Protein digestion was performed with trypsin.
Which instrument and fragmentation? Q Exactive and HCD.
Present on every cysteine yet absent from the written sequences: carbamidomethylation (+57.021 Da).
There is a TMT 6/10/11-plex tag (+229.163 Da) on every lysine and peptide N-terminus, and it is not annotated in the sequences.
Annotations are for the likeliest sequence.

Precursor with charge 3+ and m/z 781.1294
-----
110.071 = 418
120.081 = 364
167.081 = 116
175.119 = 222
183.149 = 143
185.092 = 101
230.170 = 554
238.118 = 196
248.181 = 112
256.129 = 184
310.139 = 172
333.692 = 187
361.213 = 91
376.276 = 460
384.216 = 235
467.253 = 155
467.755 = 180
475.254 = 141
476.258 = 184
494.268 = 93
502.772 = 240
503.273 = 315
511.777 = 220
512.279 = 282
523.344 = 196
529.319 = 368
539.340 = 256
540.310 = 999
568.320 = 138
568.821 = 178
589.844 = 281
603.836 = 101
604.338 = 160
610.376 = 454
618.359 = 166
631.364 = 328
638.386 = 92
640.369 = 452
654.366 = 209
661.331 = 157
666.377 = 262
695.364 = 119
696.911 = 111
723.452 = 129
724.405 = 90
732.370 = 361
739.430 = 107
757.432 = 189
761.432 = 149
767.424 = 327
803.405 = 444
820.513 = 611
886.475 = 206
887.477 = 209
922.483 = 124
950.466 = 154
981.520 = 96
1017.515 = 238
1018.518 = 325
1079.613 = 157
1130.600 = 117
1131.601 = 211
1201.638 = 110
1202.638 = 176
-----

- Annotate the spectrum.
  376.276: y1+, 523.344: y2+, 610.376: y3+, 820.513: y5+, 1079.613: b5+, 540.310: b5++, 589.844: b6++, 640.369: b7++, 696.911: b8++, 761.432: b9++, 631.364: b7-H2O++, 120.081: imm(F), 230.170: whole tag

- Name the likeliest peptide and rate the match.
  KETFDVTLEPLSFK 99%

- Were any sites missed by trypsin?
  1 skipped, after K1.

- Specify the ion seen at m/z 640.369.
  m/z 640.369 is assigned as b7++, that is, the first 7 residues (KETFDVT), charge 2+.

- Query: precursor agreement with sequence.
  Theoretical m/z = 781.1256, thus error = +4.9 ppm.